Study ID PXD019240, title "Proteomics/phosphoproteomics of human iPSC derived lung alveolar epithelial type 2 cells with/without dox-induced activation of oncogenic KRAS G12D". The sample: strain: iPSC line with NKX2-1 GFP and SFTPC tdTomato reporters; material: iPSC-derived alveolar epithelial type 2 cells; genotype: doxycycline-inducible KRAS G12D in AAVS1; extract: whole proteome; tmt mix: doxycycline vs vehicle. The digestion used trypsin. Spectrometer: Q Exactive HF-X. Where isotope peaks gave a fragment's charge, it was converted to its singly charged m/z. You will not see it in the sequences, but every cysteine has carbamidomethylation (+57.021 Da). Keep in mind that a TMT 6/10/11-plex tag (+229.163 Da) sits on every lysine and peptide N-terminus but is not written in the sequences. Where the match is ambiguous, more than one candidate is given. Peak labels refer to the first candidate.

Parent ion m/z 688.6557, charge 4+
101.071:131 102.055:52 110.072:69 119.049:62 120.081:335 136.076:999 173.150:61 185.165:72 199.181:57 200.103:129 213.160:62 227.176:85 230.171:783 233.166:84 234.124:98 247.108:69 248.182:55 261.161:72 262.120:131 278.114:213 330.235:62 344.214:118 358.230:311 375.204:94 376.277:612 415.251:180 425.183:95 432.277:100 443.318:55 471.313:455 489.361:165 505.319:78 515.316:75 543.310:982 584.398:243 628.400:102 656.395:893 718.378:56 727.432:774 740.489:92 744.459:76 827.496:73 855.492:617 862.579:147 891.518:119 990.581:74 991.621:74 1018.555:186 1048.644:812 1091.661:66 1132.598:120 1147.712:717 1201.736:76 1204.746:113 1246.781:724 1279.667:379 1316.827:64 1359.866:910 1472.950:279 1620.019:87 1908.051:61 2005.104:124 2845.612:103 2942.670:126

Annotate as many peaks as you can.
y1 +K at 376.277 | y2 +E at 505.319 | y3 +K at 862.579 | y4 +E at 991.621 | y5 +G at 1048.644 | y6 +V at 1147.712 | y7 +V at 1246.781 | y8 +L at 1359.866 | y9 +I at 1472.950 | y10 +F at 1620.019 | b1 +N at 344.214 | b2 +A at 415.251 | b3 +Q at 543.310 | b4 +L at 656.395 | b5 +A at 727.432 | b6 +Q at 855.492 | b7 +Y at 1018.555 | b8 +N at 1132.598 | b9 +F at 1279.667 | a3 at 515.316 | a4 at 628.400 | a6 at 827.496 | int. LV-CO at 185.165 | int. IL-CO at 199.181 | int. AQ at 200.103 | int. LV at 213.160 | int. IL at 227.176 | int. FI-CO at 233.166 | int. NF-CO at 234.124 | int. FI at 261.161 | int. NF at 262.120 | int. YN at 278.114 | int. NFI at 375.204 | int. YNF at 425.183 | immonium Q at 101.071 | immonium E at 102.055 | immonium F at 120.081 | immonium Y at 136.076 | intact tag at 230.171

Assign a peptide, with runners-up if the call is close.
NAQLAQYNFILVVGEKEK, probability 0.99

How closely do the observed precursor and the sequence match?
Computed m/z 688.6558, giving -0.1 ppm error.

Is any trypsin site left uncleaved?
1 skipped, after K16.